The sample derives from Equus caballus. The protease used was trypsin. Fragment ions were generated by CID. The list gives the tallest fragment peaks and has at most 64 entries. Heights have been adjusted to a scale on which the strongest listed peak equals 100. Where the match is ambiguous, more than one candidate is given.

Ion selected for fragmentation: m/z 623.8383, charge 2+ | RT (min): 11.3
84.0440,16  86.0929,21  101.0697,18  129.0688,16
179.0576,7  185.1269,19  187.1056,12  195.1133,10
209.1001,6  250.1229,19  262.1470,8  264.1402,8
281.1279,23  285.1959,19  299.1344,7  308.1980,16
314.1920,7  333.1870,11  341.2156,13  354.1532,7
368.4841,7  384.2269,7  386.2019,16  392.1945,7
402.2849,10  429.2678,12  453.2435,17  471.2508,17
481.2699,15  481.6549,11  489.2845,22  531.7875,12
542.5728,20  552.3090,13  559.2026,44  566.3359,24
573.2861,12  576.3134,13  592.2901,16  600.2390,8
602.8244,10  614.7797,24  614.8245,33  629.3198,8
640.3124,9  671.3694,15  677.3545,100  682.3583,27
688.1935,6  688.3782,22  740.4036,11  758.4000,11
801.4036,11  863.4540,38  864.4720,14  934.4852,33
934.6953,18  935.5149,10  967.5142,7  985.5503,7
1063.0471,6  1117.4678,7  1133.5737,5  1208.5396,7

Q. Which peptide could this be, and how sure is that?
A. LAQASVTSGVASR - very high

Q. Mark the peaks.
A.
262.15	y2
333.19	y3
489.28	y5
576.31	y6
677.35	y7
863.45	y9
934.49	y10
531.79	y11(2+)
1133.57	y12
185.13	b2
384.23	b4
471.25	b5
671.37	b7
758.40	b8
985.55	b11
453.24	b5-H2O
552.31	b6-H2O
740.40	b8-H2O
967.51	b11-H2O
285.20	a3
614.82	prec-H2O(2+)
187.11	internal-SV
386.20	internal-QASV
84.04	imm Q-NH3
101.07	imm Q